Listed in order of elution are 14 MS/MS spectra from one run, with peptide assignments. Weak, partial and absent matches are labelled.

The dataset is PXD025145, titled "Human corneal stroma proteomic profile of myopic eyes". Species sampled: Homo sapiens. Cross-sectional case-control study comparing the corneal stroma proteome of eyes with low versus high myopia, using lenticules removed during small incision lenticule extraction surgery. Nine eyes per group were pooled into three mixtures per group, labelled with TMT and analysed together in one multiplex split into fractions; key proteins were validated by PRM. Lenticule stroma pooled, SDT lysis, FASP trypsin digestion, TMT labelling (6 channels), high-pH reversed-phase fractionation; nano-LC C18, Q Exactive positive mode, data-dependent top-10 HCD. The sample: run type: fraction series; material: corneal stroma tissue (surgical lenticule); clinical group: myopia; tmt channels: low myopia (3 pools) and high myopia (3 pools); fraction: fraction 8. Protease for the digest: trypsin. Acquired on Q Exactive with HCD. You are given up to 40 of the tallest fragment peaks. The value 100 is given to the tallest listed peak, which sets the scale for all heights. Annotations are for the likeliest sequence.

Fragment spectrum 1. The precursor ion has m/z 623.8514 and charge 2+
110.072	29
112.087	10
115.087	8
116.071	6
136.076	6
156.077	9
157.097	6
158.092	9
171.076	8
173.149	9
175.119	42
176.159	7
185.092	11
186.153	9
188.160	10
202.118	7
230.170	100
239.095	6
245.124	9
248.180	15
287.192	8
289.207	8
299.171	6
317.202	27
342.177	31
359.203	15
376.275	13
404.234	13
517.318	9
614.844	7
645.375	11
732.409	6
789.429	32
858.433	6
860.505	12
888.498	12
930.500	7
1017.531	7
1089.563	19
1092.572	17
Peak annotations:
- R-NH3 immonium, 112.087
- y(1)-NH3, 158.092
- y(1), 175.119
- intact tag, 230.170
- a(1), 289.207
- b(1), 317.202
- y(5), 517.318
- parent-H2O²⁺, 614.844
- b(7), 930.500
Ranked matches:
  [TMT6plex]-SALNDVTAAR 15%
  [TMT6plex]-AGMPGGP[Oxidation]GK[TMT6plex] via the M+1 peak 5%
  [TMT6plex]-AGMP[Oxidation]GGPGK[TMT6plex] via the M+1 peak 5%
  another sequence or form 75%

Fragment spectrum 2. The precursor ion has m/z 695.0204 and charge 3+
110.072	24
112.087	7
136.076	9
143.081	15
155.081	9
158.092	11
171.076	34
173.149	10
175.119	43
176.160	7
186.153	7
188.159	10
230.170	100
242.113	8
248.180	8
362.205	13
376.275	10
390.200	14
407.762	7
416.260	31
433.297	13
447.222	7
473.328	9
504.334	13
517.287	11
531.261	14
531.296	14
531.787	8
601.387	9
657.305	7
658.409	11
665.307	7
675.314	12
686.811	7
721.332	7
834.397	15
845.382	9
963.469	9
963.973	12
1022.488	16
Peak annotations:
- R-NH3 immonium, 112.087
- Y immonium, 136.076
- y(1)-NH3, 158.092
- y(1), 175.119
- intact tag, 230.170
- a(1), 362.205
- b(1), 390.200
- y(3), 416.260
- b(2), 447.222
- b(11)²⁺, 834.397
- y(9), 1022.488
Ranked matches:
  [TMT6plex]-C[Carbamidomethyl]GPC[Carbamidomethyl]K[TMT6plex]P[Oxidation]GYTGDQIR 35%
  another sequence or form 65%

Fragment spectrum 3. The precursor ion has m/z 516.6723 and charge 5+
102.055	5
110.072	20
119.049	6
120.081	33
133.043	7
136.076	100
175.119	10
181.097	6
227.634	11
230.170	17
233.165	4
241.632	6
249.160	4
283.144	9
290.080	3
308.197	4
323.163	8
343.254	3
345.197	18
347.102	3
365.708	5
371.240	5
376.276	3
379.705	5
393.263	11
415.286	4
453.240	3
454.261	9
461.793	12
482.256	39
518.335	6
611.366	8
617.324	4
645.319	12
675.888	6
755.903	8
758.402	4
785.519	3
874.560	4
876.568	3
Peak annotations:
- E immonium, 102.055
- H immonium, 110.072
- F immonium, 120.081
- C(cam) immonium, 133.043
- Y immonium, 136.076
- y(1), 175.119
- intact tag, 230.170
- b(2)²⁺, 241.632
- internal-C[Carbamidomethyl]E, 290.080
- y(6)³⁺, 308.197
- b(3)²⁺, 323.163
- b(1), 345.197
- internal-C[Carbamidomethyl]EG, 347.102
- y(3), 371.240
- b(4)²⁺, 379.705
- y(5)²⁺, 393.263
- internal-GK[TMT6plex], 415.286
- b(5)²⁺, 453.240
- a(2), 454.261
- y(6)²⁺, 461.793
- b(2), 482.256
- y(7)²⁺, 518.335
- y(9)²⁺, 611.366
- a(3), 617.324
- b(3), 645.319
- y(10)²⁺, 675.888
- y(11)²⁺, 755.903
- b(4), 758.402
- y(5), 785.519
Ranked matches:
  [TMT6plex]-DHYIFYC[Carbamidomethyl]EGELHGK[TMT6plex]PVR via the M+1 peak 99%

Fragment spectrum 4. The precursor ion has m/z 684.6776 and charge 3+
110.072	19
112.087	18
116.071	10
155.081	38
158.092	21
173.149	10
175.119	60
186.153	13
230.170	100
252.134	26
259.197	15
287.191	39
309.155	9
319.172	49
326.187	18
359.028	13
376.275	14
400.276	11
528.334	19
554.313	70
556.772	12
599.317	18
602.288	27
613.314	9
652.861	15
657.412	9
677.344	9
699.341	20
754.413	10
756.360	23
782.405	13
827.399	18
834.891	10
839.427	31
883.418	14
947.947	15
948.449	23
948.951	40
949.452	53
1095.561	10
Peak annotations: no ion series assigned
Ranked matches: no peptide assigned

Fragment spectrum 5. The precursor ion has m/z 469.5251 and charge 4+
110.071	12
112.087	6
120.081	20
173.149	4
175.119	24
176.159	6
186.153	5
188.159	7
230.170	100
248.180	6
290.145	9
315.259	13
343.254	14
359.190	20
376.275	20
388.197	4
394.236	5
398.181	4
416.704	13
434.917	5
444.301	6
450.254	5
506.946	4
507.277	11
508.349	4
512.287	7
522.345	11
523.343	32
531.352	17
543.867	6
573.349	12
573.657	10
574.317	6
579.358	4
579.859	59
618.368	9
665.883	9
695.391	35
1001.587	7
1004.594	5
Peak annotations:
- F immonium, 120.081
- intact tag, 230.170
- a(1), 315.259
- b(1), 343.254
- y(4)²⁺, 359.190
- y(1), 376.275
- y(5)²⁺, 416.704
- y(7)³⁺, 434.917
- b(2), 444.301
- b(5)²⁺, 522.345
- y(2), 523.343
- b(3), 573.349
- b(6)²⁺, 579.859
Ranked matches:
  [TMT6plex]-ITEIK[TMT6plex]DGDFK[TMT6plex] with a sodium ion in place of a proton (+21.982 Da); the site is not settled 90%

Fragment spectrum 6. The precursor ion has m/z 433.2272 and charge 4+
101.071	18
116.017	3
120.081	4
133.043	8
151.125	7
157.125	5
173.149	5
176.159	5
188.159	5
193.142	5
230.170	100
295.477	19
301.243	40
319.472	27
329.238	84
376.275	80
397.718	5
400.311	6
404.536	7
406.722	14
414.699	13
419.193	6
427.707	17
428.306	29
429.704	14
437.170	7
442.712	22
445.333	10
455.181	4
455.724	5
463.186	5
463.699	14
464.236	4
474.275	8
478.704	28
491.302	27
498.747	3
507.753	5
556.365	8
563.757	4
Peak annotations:
- Q immonium, 101.071
- C(cam) immonium, 133.043
- intact tag, 230.170
- a(1), 301.243
- b(1), 329.238
- y(1), 376.275
- a(2), 400.311
- b(2), 428.306
- internal-D[Cation:Ca]LGL, 437.170
- y(6)-NH3²⁺, 455.724
- y(6)²⁺, 464.236
- y(2)-NH3, 474.275
- y(2), 491.302
- y(7)-H2O²⁺, 498.747
- y(7)²⁺, 507.753
- b(3), 556.365
Ranked matches:
  [TMT6plex]-VVQC[Carbamidomethyl]SDLGLDK[TMT6plex] with a calcium ion in place of two protons (+37.947 Da) (unlocalised) 90%

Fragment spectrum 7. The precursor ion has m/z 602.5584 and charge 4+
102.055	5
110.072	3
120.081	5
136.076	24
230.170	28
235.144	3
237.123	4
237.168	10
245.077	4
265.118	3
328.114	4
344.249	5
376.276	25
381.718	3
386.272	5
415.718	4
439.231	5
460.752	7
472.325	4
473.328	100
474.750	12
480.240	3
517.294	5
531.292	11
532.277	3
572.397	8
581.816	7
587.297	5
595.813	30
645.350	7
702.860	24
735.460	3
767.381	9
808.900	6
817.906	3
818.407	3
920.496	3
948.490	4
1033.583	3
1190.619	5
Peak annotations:
- E immonium, 102.055
- intact tag, 230.170
- y(7)²⁺, 415.718
Ranked matches:
  [TMT6plex]-WNTDNTLGTEITVEDQLAR via the M+2 peak 35%
  [TMT6plex]-WNTDN[Deamidated]TLGTEITVEDQLAR via the M+1 peak 10%
  [TMT6plex]-WN[Deamidated]TDNTLGTEITVEDQLAR via the M+1 peak 10%
  [TMT6plex]-VFQSWWDRNLGRGSSAPSQ 10%
  another sequence or form 35%

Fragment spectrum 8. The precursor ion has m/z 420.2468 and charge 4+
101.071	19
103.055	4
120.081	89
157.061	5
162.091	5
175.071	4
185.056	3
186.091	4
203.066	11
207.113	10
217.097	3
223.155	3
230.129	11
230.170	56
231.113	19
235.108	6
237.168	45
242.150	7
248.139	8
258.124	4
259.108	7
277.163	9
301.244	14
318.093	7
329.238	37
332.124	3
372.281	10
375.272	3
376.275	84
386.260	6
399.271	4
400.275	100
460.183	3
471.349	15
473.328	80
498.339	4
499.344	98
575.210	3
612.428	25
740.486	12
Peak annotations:
- Q immonium, 101.071
- F immonium, 120.081
- internal-SD-CO, 175.071
- internal-SD-H2O, 185.056
- internal-SD, 203.066
- internal-FS-CO, 207.113
- internal-FS-H2O, 217.097
- intact tag, 230.170
- internal-FS, 235.108
- y(2)²⁺, 237.168
- internal-IQ, 242.150
- a(1), 301.244
- internal-SDD, 318.093
- b(1), 329.238
- a(2), 372.281
- y(1), 376.275
- b(2), 400.275
- a(3), 471.349
- y(2), 473.328
- b(3), 499.344
- b(4), 612.428
- b(5), 740.486
Ranked matches:
  [TMT6plex]-VAVIQFSDDPK[TMT6plex] via the M+1 peak 99%

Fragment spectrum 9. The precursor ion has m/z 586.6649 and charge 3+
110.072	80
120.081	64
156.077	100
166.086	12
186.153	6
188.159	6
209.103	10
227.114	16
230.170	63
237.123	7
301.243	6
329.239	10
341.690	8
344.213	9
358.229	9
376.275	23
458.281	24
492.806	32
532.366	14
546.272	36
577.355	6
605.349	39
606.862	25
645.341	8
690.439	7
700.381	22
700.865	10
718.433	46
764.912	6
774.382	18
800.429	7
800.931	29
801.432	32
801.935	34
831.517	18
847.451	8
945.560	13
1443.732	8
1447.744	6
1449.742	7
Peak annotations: no ion series assigned
Ranked matches: no confident match

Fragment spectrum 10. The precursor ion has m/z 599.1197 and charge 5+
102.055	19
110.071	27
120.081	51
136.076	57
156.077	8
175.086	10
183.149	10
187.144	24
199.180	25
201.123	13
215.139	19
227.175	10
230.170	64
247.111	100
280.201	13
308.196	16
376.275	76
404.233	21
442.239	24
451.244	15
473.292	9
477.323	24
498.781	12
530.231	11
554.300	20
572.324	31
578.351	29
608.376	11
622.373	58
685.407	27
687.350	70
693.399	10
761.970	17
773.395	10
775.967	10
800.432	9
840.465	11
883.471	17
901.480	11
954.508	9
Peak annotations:
- H immonium, 110.071
- F immonium, 120.081
- intact tag, 230.170
- y(1), 376.275
- b(2), 404.233
- a(3), 473.292
- y(2), 477.323
- b(4), 572.324
- b(5), 687.350
- y(4), 693.399
- b(6), 800.432
- y(5), 840.465
- b(7)-H2O, 883.471
- b(7), 901.480
- y(6), 954.508
Ranked matches:
  [TMT6plex]-SSPADITILLDGSASVGSHNFDTTK[TMT6plex] 90%

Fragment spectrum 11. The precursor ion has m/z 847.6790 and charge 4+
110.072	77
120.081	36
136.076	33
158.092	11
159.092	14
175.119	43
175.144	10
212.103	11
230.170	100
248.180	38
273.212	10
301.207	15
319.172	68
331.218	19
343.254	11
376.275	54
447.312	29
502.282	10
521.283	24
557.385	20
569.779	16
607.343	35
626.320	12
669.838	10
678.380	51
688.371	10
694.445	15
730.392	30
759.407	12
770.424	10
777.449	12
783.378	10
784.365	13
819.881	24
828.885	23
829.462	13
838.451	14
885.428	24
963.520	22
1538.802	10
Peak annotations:
- H immonium, 110.072
- intact tag, 230.170
- b(1), 331.218
- y(1), 376.275
- y(2), 447.312
- b(9)²⁺, 569.779
- y(3), 607.343
- b(10)²⁺, 626.320
- b(11)²⁺, 669.838
- y(4), 678.380
- b(6), 770.424
- y(5), 777.449
- b(13)-H2O²⁺, 784.365
- b(14)-H2O²⁺, 819.881
- b(14)²⁺, 828.885
- b(15)²⁺, 885.428
- y(7), 963.520
Ranked matches:
  [TMT6plex]-TPGAVN[Deamidated]AC[Carbamidomethyl]HLSC[Carbamidomethyl]SALLQDNIADAVAC[Carbamidomethyl]AK[TMT6plex] via the M+1 peak 90%

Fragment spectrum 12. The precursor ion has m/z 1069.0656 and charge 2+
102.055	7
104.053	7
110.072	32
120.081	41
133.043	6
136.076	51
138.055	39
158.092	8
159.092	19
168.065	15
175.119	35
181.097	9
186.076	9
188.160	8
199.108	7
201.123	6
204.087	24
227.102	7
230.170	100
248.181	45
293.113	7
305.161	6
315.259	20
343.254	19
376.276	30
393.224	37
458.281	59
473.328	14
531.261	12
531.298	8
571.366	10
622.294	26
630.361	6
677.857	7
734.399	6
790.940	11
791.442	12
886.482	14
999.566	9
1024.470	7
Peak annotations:
- F immonium, 120.081
- y(1)-NH3, 158.092
- y(1), 175.119
- intact tag, 230.170
- y(2)-NH3, 305.161
- a(1), 315.259
- b(1), 343.254
- y(3), 393.224
- b(2), 458.281
- b(3), 571.366
- y(5), 622.294
- b(6), 886.482
- b(7), 999.566
- y(9), 1024.470
Ranked matches:
  [TMT6plex]-IDLSNNLISSIDNDAFR via the M+1 peak 99%

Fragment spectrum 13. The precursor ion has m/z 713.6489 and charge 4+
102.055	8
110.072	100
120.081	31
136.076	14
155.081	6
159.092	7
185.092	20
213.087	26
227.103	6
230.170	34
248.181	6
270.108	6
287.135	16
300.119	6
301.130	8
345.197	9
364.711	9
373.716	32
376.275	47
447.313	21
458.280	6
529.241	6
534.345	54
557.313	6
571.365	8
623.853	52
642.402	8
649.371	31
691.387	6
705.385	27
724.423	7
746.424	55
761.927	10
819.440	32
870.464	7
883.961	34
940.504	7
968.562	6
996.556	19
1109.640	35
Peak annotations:
- E immonium, 102.055
- H immonium, 110.072
- Y immonium, 136.076
- internal-PD-CO, 185.092
- internal-PD, 213.087
- intact tag, 230.170
- internal-ATN[Ammonia-loss], 270.108
- internal-PDS, 300.119
- internal-HY, 301.130
- b(1), 345.197
- y(5)-H2O²⁺, 364.711
- y(5)²⁺, 373.716
- y(1), 376.275
- y(2), 447.313
- b(2), 458.280
- internal-HYID, 529.241
- y(3), 534.345
- b(3), 571.365
- b(10)²⁺, 623.853
- b(4), 642.402
- y(4), 649.371
- b(11)²⁺, 705.385
- y(5), 746.424
- b(12)²⁺, 761.927
- b(13)²⁺, 819.440
- b(14)²⁺, 883.961
- b(15)²⁺, 940.504
- a(8), 968.562
- b(8), 996.556
- b(9), 1109.640
Ranked matches:
  [TMT6plex]-DILATN[Ammonia-loss]GVIHYIDELLIPDSAK[TMT6plex] 70%
  another sequence or form 30%

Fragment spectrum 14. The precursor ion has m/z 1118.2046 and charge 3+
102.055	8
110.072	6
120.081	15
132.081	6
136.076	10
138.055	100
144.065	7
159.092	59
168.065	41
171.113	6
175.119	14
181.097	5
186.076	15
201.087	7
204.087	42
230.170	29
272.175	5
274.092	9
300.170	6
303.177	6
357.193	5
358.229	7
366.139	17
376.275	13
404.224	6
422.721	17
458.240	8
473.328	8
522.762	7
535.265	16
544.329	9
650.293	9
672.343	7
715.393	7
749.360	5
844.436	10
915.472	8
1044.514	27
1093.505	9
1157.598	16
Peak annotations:
- E immonium, 102.055
- W immonium, 159.092
- y(1), 175.119
- intact tag, 230.170
- y(3), 303.177
- internal-WLG, 357.193
- b(1), 358.229
- y(4), 404.224
- y(5), 535.265
- b(3), 544.329
- y(6), 650.293
- b(5), 715.393
- y(7), 749.360
- b(6), 844.436
- b(7), 915.472
- b(8), 1044.514
- y(10), 1093.505
- b(9), 1157.598
Ranked matches:
  [TMT6plex]-QSVGNEAEIWLGLNDMAAEGTWVDMTGAR via the M+2 peak 95%
  [TMT6plex]-QSVGNEAEIWLGLN[Deamidated]DMAAEGTWVDMTGAR via the M+1 peak 5%
Either deamidation, or the instrument picked a heavier isotope.